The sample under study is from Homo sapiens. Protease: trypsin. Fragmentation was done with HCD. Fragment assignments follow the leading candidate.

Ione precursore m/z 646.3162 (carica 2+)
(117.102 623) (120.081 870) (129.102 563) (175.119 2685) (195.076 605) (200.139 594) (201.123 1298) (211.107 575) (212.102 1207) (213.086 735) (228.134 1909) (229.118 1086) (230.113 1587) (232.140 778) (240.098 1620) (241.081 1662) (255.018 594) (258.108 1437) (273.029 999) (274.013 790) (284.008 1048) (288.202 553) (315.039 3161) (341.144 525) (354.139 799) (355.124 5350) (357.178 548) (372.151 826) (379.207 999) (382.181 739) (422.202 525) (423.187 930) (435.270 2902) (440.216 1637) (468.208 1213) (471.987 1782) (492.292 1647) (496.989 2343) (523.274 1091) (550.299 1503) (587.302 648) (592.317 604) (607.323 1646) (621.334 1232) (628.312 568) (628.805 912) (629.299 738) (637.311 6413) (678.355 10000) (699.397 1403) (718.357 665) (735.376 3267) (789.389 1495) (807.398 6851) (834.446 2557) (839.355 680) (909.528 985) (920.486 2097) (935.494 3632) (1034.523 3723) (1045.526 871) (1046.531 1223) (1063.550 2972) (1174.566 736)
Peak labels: 175.119 -> y1+ +R, 288.202 -> y2+ +L, 435.270 -> y3+ +F, 550.299 -> y4+ +D, 621.334 -> y5+ +A, 678.355 -> y6+ +G, 807.398 -> y7+ +E, 920.486 -> y8+ +L, 1034.523 -> y9+ +N, 258.108 -> b2+ +QE, 372.151 -> b3+ +N, 789.389 -> y7-H2O+, 240.098 -> b2-H2O+, 241.081 -> b2-NH3+, 354.139 -> b3-H2O+, 355.124 -> b3-NH3+, 468.208 -> b4-NH3+, 839.355 -> b8-H2O+, 230.113 -> a2+, 637.311 -> prec-H2O++, 200.139 -> int. NL-CO, 228.134 -> int. NL, 357.178 -> int. ENL, 120.081 -> F immonium
Hits:
1) QENLEGADFLR - confident, 99%
Mods: none; Monoisotopic mass: 1290.6204 Da; Intensity explained: 54%; Bonds covered: 9 of 10; From protein: Myogenic factor 6 (MYF6, P23409); Protein's organism: Homo sapiens; Residues whose order the peaks leave open: Q1-E2